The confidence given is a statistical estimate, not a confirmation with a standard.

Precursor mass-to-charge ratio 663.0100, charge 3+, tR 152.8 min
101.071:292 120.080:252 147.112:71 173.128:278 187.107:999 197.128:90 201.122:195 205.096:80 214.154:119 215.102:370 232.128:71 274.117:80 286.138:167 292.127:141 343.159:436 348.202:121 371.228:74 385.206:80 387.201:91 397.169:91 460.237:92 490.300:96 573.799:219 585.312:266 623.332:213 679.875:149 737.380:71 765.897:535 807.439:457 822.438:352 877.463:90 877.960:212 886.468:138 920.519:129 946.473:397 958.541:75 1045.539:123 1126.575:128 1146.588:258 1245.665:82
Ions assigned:
147.112: y1
946.473: y8
1045.539: y9
1146.588: y10
573.799: y10++
1245.665: y11
623.332: y11++
679.875: y12++
737.380: y13++
765.897: y14++
822.438: y15++
886.468: y16++
215.102: b2
343.159: b3
877.463: y16-H2O++
877.960: y16-NH3++
187.107: a2
173.128: int VT-CO
201.122: int VT
286.138: int IGD
385.206: int GDIV
101.071: immonium Q
Rank 1: DVQIGDIVTVGEC(cam)RPLSK picked at isotope +1
Probability: 90%
Bonds covered: 10 of 17 | From protein: Small ribosomal subunit protein uS17 (RPS11, P62280) | Organism: Homo sapiens | Measured neutral mass: 1986.008 Da (M+1 peak) | Order not fixed by the main ion series: D1-V2, G11-S17

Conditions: Species: Homo sapiens. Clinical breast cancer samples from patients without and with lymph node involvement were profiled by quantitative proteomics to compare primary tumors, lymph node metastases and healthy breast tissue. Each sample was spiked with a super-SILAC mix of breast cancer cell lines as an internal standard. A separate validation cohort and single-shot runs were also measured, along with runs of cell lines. Digestion enzyme: trypsin. Fragmentation was carried out by HCD.